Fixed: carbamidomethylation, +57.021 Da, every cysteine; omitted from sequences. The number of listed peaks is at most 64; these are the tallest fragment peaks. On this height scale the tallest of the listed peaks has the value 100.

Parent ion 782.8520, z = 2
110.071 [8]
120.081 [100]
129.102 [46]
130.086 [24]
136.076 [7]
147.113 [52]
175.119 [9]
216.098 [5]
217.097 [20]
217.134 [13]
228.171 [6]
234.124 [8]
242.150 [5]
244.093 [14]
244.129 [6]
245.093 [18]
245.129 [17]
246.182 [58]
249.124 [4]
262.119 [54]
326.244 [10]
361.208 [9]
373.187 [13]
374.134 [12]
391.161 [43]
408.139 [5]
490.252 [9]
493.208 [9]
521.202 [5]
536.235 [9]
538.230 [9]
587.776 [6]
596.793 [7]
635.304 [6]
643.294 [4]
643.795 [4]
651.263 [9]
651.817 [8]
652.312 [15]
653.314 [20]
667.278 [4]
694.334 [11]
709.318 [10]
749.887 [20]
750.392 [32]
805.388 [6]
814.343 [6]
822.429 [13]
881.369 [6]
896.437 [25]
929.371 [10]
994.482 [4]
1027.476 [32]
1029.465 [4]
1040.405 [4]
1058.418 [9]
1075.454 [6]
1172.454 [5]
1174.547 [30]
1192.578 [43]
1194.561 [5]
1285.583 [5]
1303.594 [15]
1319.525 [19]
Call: FNEFMDKYEDVK (prob. 99%)
Calculated mass: 1563.6915 Da
Mass error: -1.3 ppm
Intensity explained: 68%
Backbone bonds with an ion: 10 of 11
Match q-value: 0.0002
Neutral mass: 1563.689 Da
Order not fixed by the main ion series: D6-K7
Marked peaks:
mz,ion
120.08,Imm-F
129.10,y1-H2O
130.09,y1-NH3
136.08,Imm-Y
147.11,y1
216.10,int(NE-CO)
228.17,y2-H2O
234.12,a2
244.09,int(NE)
244.13,int(DK)
245.09,b2-NH3
246.18,y2
262.12,b2
361.21,y3
374.13,b3-NH3
391.16,b3
408.14,int(YED)
490.25,y4
521.20,b4-NH3
536.24,int(DKYE)
538.23,b4
587.78,y9^2
635.30,y5-H2O
643.29,y10-H2O^2
643.80,y10-H2O^2 isotope
651.26,b5-H2O
653.31,y5
709.32,y11^2
896.44,y7
1027.48,y8
1075.45,b8
1174.55,y9
1285.58,y10-H2O
1303.59,y10
1319.53,b10

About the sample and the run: Protease for the digest: trypsin. Instrument: Orbitrap Exploris 480, HCD.